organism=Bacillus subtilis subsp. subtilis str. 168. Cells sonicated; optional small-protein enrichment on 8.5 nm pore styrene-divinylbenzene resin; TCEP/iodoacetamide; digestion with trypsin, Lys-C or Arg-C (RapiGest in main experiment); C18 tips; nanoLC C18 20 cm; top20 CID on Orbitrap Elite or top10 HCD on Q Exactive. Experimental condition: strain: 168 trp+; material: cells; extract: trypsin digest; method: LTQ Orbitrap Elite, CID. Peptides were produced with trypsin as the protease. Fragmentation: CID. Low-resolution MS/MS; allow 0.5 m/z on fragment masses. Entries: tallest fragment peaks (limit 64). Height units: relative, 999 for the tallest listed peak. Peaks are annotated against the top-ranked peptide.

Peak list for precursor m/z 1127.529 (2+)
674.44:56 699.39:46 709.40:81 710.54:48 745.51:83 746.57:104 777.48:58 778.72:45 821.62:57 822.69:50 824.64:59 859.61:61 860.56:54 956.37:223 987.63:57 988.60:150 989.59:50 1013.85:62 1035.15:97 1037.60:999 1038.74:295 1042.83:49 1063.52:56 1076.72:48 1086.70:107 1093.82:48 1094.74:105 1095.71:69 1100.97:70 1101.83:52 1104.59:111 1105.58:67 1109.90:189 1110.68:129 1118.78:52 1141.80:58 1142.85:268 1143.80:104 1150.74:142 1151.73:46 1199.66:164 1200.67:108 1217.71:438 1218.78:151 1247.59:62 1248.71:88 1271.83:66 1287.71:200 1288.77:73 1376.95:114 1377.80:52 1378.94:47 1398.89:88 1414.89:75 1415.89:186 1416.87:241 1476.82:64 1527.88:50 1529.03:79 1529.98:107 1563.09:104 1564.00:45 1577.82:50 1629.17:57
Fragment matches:
674.44: b6-18
777.48: y6
821.62: b7-18
956.37: y15^2+
1037.60: y8
1038.74: y8 isotope
1104.59: b9
1105.58: b9 isotope
1118.78: precursor-18^2+
1150.74: y9
1151.73: y9 isotope
1199.66: b10-18
1217.71: b10
1218.78: b10 isotope
1287.71: y10
1288.77: y10 isotope
1398.89: y11-17
1415.89: y11
Peptide: EVDANYFQHIPYLEQEMK
Confidence: 99%
Chemical formula: C102H148N24O32S
Theoretical neutral mass: 2253.0412 Da
Source protein: Methionine-binding lipoprotein MetQ (metQ, O32167)
Location: 79-96
Precursor neutral mass: 2253.043 Da
Stretches of unproven order: E1-D3, A4-F7, P11-Y12, L13-K18